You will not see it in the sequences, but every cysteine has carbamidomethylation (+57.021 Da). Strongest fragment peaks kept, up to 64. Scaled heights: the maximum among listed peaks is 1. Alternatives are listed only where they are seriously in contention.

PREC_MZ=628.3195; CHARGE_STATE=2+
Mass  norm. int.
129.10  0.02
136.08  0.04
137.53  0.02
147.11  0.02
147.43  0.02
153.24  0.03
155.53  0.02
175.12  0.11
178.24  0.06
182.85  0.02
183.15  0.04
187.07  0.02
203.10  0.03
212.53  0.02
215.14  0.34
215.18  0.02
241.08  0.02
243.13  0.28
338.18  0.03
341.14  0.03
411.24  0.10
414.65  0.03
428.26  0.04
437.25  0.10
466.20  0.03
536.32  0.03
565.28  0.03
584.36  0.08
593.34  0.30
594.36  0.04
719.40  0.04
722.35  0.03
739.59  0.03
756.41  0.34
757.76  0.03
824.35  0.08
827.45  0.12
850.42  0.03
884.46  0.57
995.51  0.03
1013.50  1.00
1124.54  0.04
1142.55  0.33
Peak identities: y1 175.12, y2 338.18, y3 437.25, y4 536.32, y5 593.34, y6 756.41, y7 827.45, y8 884.46, y9 1013.50, y10 1142.55, b2 243.13, y9-H2O 995.51, y10-H2O 1124.54, a2 215.14, int(EG) 187.07, immonium Y 136.08
Plausible peptides:
1. IEEGAYGVVYR: very high
Chemical formula: C57H86N14O18 | Monoisotopic mass: 1254.6245 Da | Precursor error: -0.0 ppm | Explained intensity: 80% | Bonds covered: 10 of 10 | Neutral mass: 1254.624 Da | Order taken from the database: none

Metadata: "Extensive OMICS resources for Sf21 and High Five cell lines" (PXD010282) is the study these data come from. The study covers Spodoptera frugiperda and Trichoplusia ni. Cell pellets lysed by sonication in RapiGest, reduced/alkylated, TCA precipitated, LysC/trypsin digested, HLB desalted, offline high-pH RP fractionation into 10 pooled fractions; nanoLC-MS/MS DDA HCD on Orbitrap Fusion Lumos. Experimental condition: strain: High Five; material: cells; extract: tryptic peptides, high pH reversed-phase prefractionated; method: MaxQuant Andromeda peak list, HCD FTMS. The peptides result from digestion with trypsin. The software merged each recognised isotope cluster into one peak at charge 1.